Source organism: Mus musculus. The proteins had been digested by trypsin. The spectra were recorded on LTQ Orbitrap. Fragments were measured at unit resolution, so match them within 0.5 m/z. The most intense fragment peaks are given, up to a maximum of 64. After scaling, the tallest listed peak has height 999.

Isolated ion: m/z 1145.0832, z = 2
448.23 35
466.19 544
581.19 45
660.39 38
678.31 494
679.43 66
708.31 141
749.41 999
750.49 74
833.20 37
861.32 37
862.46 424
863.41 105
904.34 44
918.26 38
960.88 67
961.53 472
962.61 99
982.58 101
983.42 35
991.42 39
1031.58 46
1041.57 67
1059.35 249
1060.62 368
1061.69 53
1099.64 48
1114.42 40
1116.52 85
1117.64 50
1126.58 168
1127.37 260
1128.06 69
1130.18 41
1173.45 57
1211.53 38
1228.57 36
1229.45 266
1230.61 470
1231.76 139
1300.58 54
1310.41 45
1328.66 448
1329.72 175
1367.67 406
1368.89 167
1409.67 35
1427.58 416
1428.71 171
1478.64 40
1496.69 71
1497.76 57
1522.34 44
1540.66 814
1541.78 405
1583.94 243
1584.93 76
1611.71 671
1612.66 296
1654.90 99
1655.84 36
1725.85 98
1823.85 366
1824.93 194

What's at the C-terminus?
Arginine, symbol R.

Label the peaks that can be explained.
448.23 [y4-18], 466.19 [y4], 581.19 [y5], 660.39 [y6-18], 678.31 [y6], 679.43 [y6 isotope], 749.41 [y7], 750.49 [y7 isotope], 862.46 [y8], 904.34 [b9-18], 961.53 [y9], 962.61 [y9 isotope], 982.58 [y19-18^2], 991.42 [y19^2], 1059.35 [b10], 1060.62 [y10], 1061.69 [y10 isotope], 1116.52 [b11], 1117.64 [b11 isotope], 1211.53 [b12-18], 1229.45 [b12], 1230.61 [y12], 1231.76 [y12 isotope], 1300.58 [a13], 1310.41 [b13-18], 1328.66 [b13], 1329.72 [b13 isotope], 1367.67 [y13], 1409.67 [b14-18], 1427.58 [b14], 1428.71 [b14 isotope], 1496.69 [y14], 1497.76 [y14 isotope], 1540.66 [b15], 1541.78 [b15 isotope], 1583.94 [y15], 1584.93 [y15 isotope], 1611.71 [b16], 1612.66 [b16 isotope], 1654.90 [y16], 1655.84 [y16 isotope], 1725.85 [y17], 1823.85 [b18], 1824.93 [b18 isotope]

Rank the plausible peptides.
SGYQQAASEHGLVVIAPDTSPR[+6.0201] (99%)

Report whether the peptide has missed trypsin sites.
Zero missed sites.

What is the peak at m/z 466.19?
The peak at m/z 466.19 is y4: the last 4 residues (TSPR), charge 1+.